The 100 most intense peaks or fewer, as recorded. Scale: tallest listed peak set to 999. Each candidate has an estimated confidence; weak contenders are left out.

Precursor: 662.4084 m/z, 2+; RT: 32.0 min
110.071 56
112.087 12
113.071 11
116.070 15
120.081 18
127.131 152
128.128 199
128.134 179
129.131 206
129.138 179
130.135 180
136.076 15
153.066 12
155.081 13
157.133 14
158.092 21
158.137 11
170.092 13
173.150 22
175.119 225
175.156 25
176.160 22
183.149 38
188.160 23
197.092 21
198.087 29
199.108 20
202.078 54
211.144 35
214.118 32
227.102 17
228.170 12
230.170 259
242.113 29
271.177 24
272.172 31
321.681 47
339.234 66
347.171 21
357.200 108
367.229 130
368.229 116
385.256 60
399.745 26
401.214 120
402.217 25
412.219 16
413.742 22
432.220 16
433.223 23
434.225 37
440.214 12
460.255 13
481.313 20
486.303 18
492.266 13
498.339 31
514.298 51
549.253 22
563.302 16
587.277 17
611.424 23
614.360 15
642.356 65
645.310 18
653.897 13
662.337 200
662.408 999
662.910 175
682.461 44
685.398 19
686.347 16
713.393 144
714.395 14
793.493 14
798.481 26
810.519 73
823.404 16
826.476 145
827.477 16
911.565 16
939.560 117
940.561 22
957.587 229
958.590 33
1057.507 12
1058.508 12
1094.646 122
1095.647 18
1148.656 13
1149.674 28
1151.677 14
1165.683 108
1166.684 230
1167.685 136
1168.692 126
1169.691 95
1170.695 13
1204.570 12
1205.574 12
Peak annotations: 175.119 is y1 +R, 385.256 is y3 +PL, 498.339 is y4 +L, 611.424 is y5 +I, 682.461 is y6 +A, 810.519 is y7 +Q, 957.587 is y8 +F, 367.229 is b1 +(+229.16)-H, 514.298 is b2 +F, 642.356 is b3 +Q, 713.393 is b4 +A, 357.200 is b4++, 826.476 is b5 +I, 413.742 is b5++, 939.560 is b6 +L, 158.092 is y1-NH3, 271.177 is y2-NH3, 481.313 is y4-NH3, 793.493 is y7-NH3, 339.234 is a1, 486.303 is a2, 614.360 is a3, 685.398 is a4, 798.481 is a5, 911.565 is a6, 653.897 is parent-NH3++, 662.408 is parent++, 183.149 is LP-CO internal, 211.144 is LP internal, 347.171 is FQA internal, 460.255 is FQAI internal, 110.071 is imm H, 112.087 is imm R-NH3, 120.081 is imm F, 230.170 is tag ion, 127.131 is tag reporter, 128.128 is tag reporter, 128.134 is tag reporter, 129.131 is tag reporter, 129.138 is tag reporter, 130.135 is tag reporter, 662.910 is parent++ iso1, 714.395 is b4 iso1, 827.477 is b5 iso1, 940.561 is b6 iso1, 958.590 is y8 iso1
Plausible peptides: {"(+229.16)-HFQAILPLR": 0.99}
Formula: C60[13C]4H103N16[15N]O13 | Theoretical neutral mass: 1322.8026 Da | Intensity explained: 68% | Bonds covered: 7 of 8 | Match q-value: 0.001 | Order not shown by the fragments: P7-L8

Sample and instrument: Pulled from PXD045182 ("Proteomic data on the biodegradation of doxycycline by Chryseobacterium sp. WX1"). Taxonomy: Chryseobacterium sp. P567. Sample details: strain: WX1; material: cells; time: 24 h; medium: doxycycline degradation medium. Digestion protease: trypsin. The spectra come from Orbitrap Exploris 480, and fragmentation was by HCD.